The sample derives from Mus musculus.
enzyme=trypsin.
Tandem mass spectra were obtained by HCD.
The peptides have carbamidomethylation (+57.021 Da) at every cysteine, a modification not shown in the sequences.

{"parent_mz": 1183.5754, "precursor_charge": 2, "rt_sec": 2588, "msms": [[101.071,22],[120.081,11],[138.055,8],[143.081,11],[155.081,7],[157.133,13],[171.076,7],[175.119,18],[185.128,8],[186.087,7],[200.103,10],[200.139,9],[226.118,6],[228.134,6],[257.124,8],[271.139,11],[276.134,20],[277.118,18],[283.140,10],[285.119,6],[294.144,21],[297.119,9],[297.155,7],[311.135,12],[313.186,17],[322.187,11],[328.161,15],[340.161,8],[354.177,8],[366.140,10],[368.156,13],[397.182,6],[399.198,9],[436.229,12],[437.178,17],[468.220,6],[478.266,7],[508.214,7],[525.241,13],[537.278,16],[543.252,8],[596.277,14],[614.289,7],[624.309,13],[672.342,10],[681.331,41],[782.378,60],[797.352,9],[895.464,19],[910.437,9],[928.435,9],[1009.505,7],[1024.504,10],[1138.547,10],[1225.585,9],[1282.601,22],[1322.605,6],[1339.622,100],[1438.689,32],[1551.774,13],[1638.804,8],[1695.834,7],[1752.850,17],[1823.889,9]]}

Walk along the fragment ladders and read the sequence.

The precursor ion (m/z 1183.5754, charge 2+) has a neutral mass of 2365.136 Da.

y ions, from the C-terminus, starting at water plus a proton (19.018):
y1 175.119: +156.101 = R
y2 322.187: +147.068 = F
y3 436.229: +114.042 = N
y4 537.278: +101.049 = T
y5 624.309: +87.031 = S
y6 681.331: +57.022 = G
y7 782.378: +101.047 = T
y8 895.464: +113.086 = L/I
y9 1024.504: +129.040 = E
y10 1138.547: +114.043 = N
y11 1225.585: +87.038 = S
y12 1282.601: +57.016 = G
y13 1339.622: +57.021 = G
y14 1438.689: +99.067 = V
y15 1551.774: +113.085 = L/I
y16 1638.804: +87.030 = S
y17 1695.834: +57.030 = G
y18 1752.850: +57.016 = G
y19 1823.889: +71.039 = A
Step from the final y ion to the whole peptide (MH+): 542.25 = residues not identified by this step

b series | from N-terminus | start H+ (1.007):
b2 143.081: +142.074 = perhaps A + A
b3 271.139: +128.058 = Q
b4 328.161: +57.022 = G
b5 399.198: +71.037 = A
b7 543.252: +144.054 = tentatively G + S, order unknown
b8 614.289: +71.037 = A

What the steps support is (142.074 Da)QGA(144.054 Da)AGGSLVGGSNELTGSTNFR; they leave the rest open. Each L may be isoleucine.

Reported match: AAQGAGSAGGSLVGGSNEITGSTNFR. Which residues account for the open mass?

The gap of 142.074 is AA, calculated 142.074.
The gap of 144.054 is GS, calculated 144.053.
Peptide mass: 2365.126 Da (calculated).

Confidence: almost certain
What each peak is: immonium Q = 101.071 | immonium F = 120.081 | b2 = 143.081 | y1 = 175.119 | int(QG) = 186.087 | int(AQ) = 200.103 | int(AQG) = 257.124 | b3 = 271.139 | b4-NH3 = 311.135 | y2 = 322.187 | b4 = 328.161 | b5 = 399.198 | y3 = 436.229 | b7-H2O = 525.241 | y4 = 537.278 | b7 = 543.252 | b8-H2O = 596.277 | b8 = 614.289 | y5 = 624.309 | y6 = 681.331 | y7 = 782.378 | b11-H2O = 797.352 | y8 = 895.464 | b12-H2O = 910.437 | b13-H2O = 1009.505 | y9 = 1024.504 | y10 = 1138.547 | y11 = 1225.585 | y12 = 1282.601 | y13-NH3 = 1322.605 | y13 = 1339.622 | y14 = 1438.689 | y15 = 1551.774 | y16 = 1638.804 | y17 = 1695.834 | y18 = 1752.850 | y19 = 1823.889